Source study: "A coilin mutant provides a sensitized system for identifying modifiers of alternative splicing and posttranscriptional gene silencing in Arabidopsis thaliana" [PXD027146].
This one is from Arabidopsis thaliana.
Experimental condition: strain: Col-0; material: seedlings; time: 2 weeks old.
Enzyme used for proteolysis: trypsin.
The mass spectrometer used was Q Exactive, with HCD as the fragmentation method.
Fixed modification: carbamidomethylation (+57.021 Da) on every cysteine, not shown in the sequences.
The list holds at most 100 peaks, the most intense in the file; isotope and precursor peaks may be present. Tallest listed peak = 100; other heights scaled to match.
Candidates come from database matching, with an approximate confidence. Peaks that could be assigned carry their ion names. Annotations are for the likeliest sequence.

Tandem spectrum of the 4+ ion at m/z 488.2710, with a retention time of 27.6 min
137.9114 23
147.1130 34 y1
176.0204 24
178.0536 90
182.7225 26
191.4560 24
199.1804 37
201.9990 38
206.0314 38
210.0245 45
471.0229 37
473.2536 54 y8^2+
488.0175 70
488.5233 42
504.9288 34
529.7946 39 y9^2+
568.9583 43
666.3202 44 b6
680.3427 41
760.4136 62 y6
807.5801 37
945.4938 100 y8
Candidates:
#1 VKEGDHIIIGQCRPLSK (confidence 55%)
#2 VKEGDHLIIGQCRPLSK (confidence 35%)
The I/L forms fit the peaks equally well.
Neutral mass: 1949.055 Da